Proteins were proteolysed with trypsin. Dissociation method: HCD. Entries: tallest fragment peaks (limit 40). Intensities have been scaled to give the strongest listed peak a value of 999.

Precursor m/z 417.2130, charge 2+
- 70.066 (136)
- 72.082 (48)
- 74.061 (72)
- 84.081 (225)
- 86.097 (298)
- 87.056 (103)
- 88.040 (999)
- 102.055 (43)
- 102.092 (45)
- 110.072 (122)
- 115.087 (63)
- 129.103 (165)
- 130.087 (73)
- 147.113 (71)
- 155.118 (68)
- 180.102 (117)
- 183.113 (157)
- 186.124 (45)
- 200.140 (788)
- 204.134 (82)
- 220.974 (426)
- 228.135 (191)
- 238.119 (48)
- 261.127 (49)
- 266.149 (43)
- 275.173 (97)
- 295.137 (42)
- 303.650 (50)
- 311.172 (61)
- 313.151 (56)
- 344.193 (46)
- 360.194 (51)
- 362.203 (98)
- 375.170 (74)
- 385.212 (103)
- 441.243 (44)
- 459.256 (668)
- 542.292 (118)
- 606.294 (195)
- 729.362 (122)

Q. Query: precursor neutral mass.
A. M = (m/z − 1.00728) × 2 = 832.411 Da.

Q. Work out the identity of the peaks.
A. 200.140 [a2]; 459.256 [y5]; 86.097 [imm L/I]; 84.081 [imm K-NH3]; 606.294 [y6]; 228.135 [b2]; 129.103 [y1-H2O]; 70.066 [imm P]; 542.292 [y6-CH4SO]; 87.056 [a1]; 385.212 [precursor-CH4SO^2]; 362.203 [y4]; 275.173 [y3]; 204.134 [y2]; 375.170 [b3]; 130.087 [y1-NH3]; 147.113 [y1]; 311.172 [b3-CH4SO]; 313.151 [int. PSAG]; 360.194 [y7^2]; 303.650 [y6^2]; 261.127 [int. LM(ox)]; 344.193 [y4-H2O]; 186.124 [y2-H2O]; 441.243 [y5-H2O]; 295.137 [y6-NH3^2]

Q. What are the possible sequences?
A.
  NLM(ox)PSAGK 0.99

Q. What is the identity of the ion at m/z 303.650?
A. The signal at m/z 303.650 corresponds to y6^2, namely the last 6 residues (MPSAGK), charge 2+.

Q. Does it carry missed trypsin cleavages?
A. No missed cleavages.